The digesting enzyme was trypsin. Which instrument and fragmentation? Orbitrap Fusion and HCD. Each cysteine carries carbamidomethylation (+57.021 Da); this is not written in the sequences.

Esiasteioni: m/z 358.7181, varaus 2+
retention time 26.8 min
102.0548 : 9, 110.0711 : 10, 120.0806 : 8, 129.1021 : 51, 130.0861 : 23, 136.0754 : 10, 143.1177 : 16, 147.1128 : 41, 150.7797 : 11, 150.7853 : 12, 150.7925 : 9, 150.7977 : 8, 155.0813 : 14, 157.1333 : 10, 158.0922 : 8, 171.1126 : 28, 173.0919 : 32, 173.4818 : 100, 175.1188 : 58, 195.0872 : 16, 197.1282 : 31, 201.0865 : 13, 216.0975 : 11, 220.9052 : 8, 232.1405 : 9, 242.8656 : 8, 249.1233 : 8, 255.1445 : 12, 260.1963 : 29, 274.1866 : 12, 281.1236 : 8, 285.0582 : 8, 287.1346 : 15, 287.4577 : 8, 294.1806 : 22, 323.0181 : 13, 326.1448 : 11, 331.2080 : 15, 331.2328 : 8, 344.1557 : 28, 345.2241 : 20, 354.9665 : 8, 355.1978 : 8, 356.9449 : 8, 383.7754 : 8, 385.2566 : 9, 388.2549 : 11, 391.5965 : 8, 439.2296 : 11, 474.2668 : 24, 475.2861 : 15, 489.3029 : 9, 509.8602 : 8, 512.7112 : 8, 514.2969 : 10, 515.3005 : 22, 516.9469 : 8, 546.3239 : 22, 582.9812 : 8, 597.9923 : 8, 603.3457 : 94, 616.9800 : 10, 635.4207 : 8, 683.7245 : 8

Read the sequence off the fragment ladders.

Precursor record: m/z 358.7181 | charge 2+ | neutral mass 715.422 Da.

From the C-terminus, the y series, with water plus one proton (19.018) as its origin:
y1 147.1128: +128.0950 = K
y2 260.1963: +113.0835 = L/I
y3 331.2328: +71.0365 = A
y4 388.2549: +57.0221 = G
y5 475.2861: +87.0312 = S
y6 546.3239: +71.0378 = A
y7 603.3457: +57.0218 = G
From the final y ion to the whole peptide (MH+): 113.08 = L/I

The match is the peptide LGASGAIK. Its calculated mass is 715.423 Da. Note that the steps do not separate L from I.

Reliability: confident, 99%
Assignments:
ion	m/z
y1-H2O	129.1021
y1-NH3	130.0861
a2	143.1177
y1	147.1128
b2	171.1126
GAS internal	216.0975
y2	260.1963
ASGA internal	287.1346
y3	331.2328
y4	388.2549
b6-H2O	439.2296
y5	475.2861
y6	546.3239
y7	603.3457